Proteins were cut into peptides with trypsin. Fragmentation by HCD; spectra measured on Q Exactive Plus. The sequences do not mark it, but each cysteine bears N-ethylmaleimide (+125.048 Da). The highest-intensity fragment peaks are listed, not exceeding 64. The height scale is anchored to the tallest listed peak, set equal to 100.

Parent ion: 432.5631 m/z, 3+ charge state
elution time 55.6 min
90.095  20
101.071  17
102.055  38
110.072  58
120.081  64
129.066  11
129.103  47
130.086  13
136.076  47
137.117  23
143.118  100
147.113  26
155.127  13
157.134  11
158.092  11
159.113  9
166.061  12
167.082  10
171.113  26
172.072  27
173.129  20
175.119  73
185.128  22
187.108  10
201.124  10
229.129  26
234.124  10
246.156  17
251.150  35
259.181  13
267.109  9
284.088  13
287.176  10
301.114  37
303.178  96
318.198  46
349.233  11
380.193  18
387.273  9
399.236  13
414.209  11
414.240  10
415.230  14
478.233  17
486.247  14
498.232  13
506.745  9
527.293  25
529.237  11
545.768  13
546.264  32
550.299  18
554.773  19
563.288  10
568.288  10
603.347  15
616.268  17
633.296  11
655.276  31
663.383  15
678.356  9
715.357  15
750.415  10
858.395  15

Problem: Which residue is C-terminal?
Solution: Arginine, i.e. R.

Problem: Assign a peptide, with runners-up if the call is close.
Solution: GLLHELSNEGAR
Probability correct: 99%
Other possibilities: nothing close

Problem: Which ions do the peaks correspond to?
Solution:
- internal-GA-CO, 101.071
- E immonium, 102.055
- H immonium, 110.072
- internal-GA, 129.066
- a2, 143.118
- y1-NH3, 158.092
- b2, 171.113
- internal-LS-CO, 173.129
- y1, 175.119
- internal-LS, 201.124
- y2-NH3, 229.129
- y2, 246.156
- internal-LH, 251.150
- internal-HE, 267.109
- internal-NEG, 301.114
- y3, 303.178
- internal-LHE, 380.193
- y4-H2O, 414.209
- y9-NH3(2+), 498.232
- y9(2+), 506.745
- y5-NH3, 529.237
- y5, 546.264
- b5, 550.299
- y10-NH3(2+), 554.773
- y10(2+), 563.288
- y6-NH3, 616.268
- y6, 633.296
- b6, 663.383
- b7, 750.415
- y8-NH3, 858.395

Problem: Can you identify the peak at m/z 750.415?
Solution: Ion b7 is the peak at m/z 750.415: the first 7 residues (GLLHELS), charge 1+.

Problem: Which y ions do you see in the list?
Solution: y1, y2, y3, y5, y6, y9 and y10.

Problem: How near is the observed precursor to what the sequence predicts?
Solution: Calculated m/z: 432.5616; error: +3.5 ppm.

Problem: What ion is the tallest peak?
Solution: The ion observed at m/z 143.118 is a2. It represents the first 2 residues (GL), charge 1+, minus CO.